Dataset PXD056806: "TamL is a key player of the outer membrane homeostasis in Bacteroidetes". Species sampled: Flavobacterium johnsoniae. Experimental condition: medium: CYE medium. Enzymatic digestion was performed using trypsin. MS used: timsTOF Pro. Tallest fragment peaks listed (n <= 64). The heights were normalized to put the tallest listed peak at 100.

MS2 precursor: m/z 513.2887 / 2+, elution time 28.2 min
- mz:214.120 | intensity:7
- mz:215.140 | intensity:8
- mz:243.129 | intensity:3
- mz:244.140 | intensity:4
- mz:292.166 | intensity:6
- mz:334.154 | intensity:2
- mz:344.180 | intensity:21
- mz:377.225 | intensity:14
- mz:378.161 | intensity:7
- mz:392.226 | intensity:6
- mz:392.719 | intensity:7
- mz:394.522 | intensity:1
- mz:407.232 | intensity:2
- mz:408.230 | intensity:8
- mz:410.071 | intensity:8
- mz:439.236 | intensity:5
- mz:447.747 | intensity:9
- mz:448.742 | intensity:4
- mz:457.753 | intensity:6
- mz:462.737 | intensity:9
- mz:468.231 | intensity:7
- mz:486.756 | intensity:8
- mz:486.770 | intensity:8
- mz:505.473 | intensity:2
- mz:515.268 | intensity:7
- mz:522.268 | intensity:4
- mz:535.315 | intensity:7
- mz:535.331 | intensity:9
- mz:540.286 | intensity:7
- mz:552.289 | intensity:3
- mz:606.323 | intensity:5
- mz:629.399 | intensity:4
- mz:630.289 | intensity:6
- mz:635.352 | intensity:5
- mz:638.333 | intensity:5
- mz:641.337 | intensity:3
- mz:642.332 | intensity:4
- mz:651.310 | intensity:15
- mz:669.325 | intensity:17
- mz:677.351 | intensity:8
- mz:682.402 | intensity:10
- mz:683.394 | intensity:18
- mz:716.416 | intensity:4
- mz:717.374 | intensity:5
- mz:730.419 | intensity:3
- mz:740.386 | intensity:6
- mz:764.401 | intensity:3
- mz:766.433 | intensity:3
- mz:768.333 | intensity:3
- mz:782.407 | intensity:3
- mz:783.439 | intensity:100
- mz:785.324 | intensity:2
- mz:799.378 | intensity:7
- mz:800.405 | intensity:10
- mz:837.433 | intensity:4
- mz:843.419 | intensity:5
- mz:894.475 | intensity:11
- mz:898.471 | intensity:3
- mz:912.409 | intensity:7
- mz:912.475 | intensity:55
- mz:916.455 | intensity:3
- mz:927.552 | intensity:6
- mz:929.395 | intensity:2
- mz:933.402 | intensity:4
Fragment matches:
a(2) 215.140
int KY 292.166
b(3) 344.180
y(6)²⁺ 392.226
y(3) 407.232
int FKY 439.236
y(7)-H2O²⁺ 447.747
y(4) 535.331
int TFKY 540.286
y(5) 682.402
b(6)-H2O 764.401
b(6) 782.407
y(6) 783.439
y(7)-H2O 894.475
y(7) 912.475
Call: IETFKYPK
Est. probability: 0.99
PTMs: none
Elemental formula: C50H76N10O13
Intensity explained: 46%
Backbone bonds with an ion: 6 of 7
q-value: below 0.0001
Stretches of unproven order: P7-K8